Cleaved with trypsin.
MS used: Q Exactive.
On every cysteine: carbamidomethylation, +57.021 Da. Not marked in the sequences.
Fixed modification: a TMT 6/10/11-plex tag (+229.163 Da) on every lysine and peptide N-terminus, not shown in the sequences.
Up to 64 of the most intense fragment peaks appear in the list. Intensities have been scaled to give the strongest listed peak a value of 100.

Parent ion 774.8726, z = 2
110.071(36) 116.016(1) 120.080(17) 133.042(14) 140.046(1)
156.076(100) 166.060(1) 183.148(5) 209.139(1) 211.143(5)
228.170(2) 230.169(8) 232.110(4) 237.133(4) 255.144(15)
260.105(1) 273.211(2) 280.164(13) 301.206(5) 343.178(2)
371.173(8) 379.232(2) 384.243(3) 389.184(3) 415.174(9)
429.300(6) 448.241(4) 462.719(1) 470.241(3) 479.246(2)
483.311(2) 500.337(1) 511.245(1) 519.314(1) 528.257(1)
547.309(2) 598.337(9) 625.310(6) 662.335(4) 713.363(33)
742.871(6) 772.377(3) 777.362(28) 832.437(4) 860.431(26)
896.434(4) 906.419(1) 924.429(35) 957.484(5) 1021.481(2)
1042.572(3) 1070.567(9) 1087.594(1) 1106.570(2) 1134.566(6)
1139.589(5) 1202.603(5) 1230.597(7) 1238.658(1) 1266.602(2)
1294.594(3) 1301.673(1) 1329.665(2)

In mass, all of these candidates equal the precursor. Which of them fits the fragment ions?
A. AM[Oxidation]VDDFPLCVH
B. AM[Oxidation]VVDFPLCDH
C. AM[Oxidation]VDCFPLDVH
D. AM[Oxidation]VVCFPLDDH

Answer: A
Matched ions (b and y): 15 for A, 4 for B, 7 for C and 4 for D.

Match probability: 99%
Ions assigned:
- 110.071: H immonium
- 120.080: F immonium
- 133.042: C(cam) immonium
- 156.076: y1
- 183.148: PL-CO internal
- 211.143: PL internal
- 230.169: tag ion
- 232.110: CV-CO internal
- 237.133: y2-H2O
- 255.144: y2
- 260.105: CV internal
- 273.211: a1
- 301.206: b1
- 371.173: PLC internal
- 384.243: b2-CH4SO
- 415.174: y3
- 448.241: b2
- 470.241: PLCV internal
- 483.311: b3-CH4SO
- 519.314: a3
- 528.257: y4
- 547.309: b3
- 598.337: b4-CH4SO
- 625.310: y5
- 662.335: b4
- 713.363: b5-CH4SO
- 742.871: prec-CH4SO++
- 772.377: y6
- 777.362: b5
- 860.431: b6-CH4SO
- 896.434: a6
- 906.419: b6-H2O
- 924.429: b6
- 957.484: b7-CH4SO
- 1021.481: b7
- 1070.567: b8-CH4SO
- 1106.570: a8
- 1134.566: b8
- 1230.597: b9-CH4SO
- 1266.602: a9
- 1294.594: b9
- 1329.665: b10-CH4SO